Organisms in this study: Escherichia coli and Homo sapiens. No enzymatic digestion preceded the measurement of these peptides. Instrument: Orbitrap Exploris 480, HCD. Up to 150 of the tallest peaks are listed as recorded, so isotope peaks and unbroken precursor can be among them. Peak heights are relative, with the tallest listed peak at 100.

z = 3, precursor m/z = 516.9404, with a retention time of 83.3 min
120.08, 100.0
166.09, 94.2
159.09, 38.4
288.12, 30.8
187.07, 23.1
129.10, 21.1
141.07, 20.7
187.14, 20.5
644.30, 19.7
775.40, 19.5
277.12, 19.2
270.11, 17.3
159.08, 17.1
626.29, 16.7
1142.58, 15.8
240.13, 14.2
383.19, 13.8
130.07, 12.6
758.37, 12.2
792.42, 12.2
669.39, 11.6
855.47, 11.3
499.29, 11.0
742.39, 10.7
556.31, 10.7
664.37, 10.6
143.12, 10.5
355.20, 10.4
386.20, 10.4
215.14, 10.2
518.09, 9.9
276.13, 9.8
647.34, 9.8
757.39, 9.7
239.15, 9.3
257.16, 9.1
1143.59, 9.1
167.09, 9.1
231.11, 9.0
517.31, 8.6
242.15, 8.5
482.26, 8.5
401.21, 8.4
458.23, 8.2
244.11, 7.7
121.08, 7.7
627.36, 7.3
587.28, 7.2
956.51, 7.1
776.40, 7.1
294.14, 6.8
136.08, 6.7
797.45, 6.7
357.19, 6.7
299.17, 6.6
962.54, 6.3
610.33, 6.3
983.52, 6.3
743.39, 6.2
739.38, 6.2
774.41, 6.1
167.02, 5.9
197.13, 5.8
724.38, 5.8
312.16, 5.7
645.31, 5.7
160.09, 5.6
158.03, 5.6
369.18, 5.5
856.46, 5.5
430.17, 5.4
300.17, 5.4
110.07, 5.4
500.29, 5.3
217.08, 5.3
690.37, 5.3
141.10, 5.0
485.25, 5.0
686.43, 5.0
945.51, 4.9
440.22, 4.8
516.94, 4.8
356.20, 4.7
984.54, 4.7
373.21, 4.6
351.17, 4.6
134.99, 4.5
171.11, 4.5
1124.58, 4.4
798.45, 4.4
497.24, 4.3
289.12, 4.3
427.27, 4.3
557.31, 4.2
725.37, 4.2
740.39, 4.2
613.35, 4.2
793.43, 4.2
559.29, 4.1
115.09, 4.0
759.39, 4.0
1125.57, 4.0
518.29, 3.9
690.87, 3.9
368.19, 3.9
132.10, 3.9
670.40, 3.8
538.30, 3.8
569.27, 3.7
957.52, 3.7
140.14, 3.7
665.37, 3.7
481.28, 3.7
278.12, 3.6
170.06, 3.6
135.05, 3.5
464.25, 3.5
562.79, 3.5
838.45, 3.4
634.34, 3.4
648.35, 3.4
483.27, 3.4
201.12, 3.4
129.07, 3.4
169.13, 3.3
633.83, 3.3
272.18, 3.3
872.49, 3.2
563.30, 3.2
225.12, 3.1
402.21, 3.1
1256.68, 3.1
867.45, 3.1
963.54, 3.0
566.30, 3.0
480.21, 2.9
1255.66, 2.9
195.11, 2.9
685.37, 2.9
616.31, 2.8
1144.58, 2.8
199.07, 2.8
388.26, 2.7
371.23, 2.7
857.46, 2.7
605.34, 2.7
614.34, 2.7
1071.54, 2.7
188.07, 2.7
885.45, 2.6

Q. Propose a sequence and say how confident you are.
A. ADTLWGIQKELQF
How sure: near certain

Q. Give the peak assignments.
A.
166.09: y1
294.14: y2
664.37: y5
792.42: y6
962.54: y8
739.38: y12++
187.07: b2
288.12: b3
401.21: b4
587.28: b5
644.30: b6
757.39: b7
885.45: b8
1142.58: b10
1255.66: b11
276.13: y2-H2O
277.12: y2-NH3
647.34: y5-NH3
774.41: y6-H2O
775.40: y6-NH3
945.51: y8-NH3
566.30: y9-NH3++
270.11: b3-H2O
383.19: b4-H2O
569.27: b5-H2O
626.29: b6-H2O
867.45: b8-H2O
1124.58: b10-H2O
562.79: b10-H2O++
159.08: a2
373.21: a4
559.29: a5
616.31: a6
516.94: prec+++
143.12: GI-CO internal
171.11: GI internal
187.14: TL-CO internal
197.13: TL-H2O internal
199.07: DT-H2O internal
215.14: TL internal
217.08: DT internal
242.15: IQ internal
244.11: WG internal
257.16: QK internal
272.18: LW-CO internal
299.17: GIQ internal
300.17: LW internal
357.19: LWG internal
368.19: QKE-H2O internal
386.20: QKE internal
427.27: GIQK internal
485.25: WGIQ internal
120.08: immonium F
159.09: immonium W
121.08: immonium F isotope
160.09: immonium W isotope
167.09: y1 isotope
188.07: b2 isotope
278.12: y2-NH3 isotope
289.12: b3 isotope
402.21: b4 isotope
563.30: b10-H2O++ isotope
645.31: b6 isotope
648.35: y5-NH3 isotope
665.37: y5 isotope
776.40: y6-NH3 isotope
793.43: y6 isotope
963.54: y8 isotope
1125.57: b10-H2O isotope
1143.59: b10 isotope

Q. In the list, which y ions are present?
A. y1, y2, y5, y6, y8 and y12.

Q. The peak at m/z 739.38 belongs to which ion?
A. The peak at m/z 739.38 belongs to y12++, i.e. the last 12 residues (DTLWGIQKELQF), charge 2+.